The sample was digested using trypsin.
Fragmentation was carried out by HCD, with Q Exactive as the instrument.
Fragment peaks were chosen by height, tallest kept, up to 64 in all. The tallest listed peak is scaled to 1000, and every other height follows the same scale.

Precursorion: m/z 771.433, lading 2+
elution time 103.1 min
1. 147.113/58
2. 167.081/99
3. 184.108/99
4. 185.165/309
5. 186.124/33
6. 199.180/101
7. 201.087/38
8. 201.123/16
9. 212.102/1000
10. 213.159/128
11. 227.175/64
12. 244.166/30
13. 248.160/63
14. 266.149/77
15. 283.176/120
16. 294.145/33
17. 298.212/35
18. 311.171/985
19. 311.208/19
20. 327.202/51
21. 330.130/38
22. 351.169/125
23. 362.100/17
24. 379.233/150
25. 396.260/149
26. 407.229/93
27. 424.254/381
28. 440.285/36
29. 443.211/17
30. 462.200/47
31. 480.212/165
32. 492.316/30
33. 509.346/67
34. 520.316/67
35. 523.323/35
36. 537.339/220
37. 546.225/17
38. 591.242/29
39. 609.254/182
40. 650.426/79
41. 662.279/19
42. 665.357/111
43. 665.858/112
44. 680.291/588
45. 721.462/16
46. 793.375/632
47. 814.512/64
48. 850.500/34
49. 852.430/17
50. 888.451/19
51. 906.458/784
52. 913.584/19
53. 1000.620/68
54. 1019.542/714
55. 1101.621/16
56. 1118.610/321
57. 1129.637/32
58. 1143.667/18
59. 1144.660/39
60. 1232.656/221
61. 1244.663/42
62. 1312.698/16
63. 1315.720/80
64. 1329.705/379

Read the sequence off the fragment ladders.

The precursor has m/z 771.433 and charge 2+, which gives a neutral mass of 1540.851 Da.

y-ion series, C-terminus onward, starting at 19.018 (water plus a proton):
y1 147.113: +128.095 = K
y2 248.160: +101.047 = T
y3 351.169: +103.009 = C
y4 480.212: +129.043 = E
y5 609.254: +129.042 = E
y6 680.291: +71.037 = A
y7 793.375: +113.084 = L/I
y8 906.458: +113.083 = L/I
y9 1019.542: +113.084 = L/I
y10 1118.610: +99.068 = V
y11 1232.656: +114.046 = N
y12 1329.705: +97.049 = P
From the last y ion to the intact peptide (MH+): 212.15 = perhaps L/I + V (order unknown)

With a proton (1.007) as the starting point, the b ladder from the N-terminus reads:
b2 213.159: +212.152 = perhaps L/I + V (order unknown)
b4 424.254: +211.095 = perhaps N + P (order unknown)
b5 523.323: +99.069 = V

What the steps support is [212.152 Da]PNVLLLAEECTK; they leave the rest open. I and L are not distinguished.

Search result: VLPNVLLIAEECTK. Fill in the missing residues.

212.152 = VL (calculated 212.152)
Total: 1540.853 Da calculated, 1540.851 Da from the precursor.

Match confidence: 0.99
Ion assignments:
212.102: internal-PN
311.171: internal-PNV
906.458: y8
1019.542: y9
793.375: y7
680.291: y6
424.254: b4
1329.705: y12
1118.610: y10
185.165: a2
1232.656: y11
537.339: internal-PNVLL
609.254: y5
480.212: y4
396.260: a4
213.159: b2
351.169: y3
665.858: y12^2+ isotope
665.357: y12^2+
199.180: internal-LL-CO
184.108: internal-PN-CO
407.229: b4-NH3
650.426: internal-PNVLLI
227.175: internal-LL
248.160: y2
147.113: y1
327.202: internal-NVL
462.200: y4-H2O
330.130: internal-AEE
201.087: internal-AE
440.285: internal-NVLL
298.212: internal-LIA
523.323: b5
591.242: y5-H2O
662.279: y6-H2O
888.451: y8-H2O
443.211: internal-IAEE
362.100: internal-EEC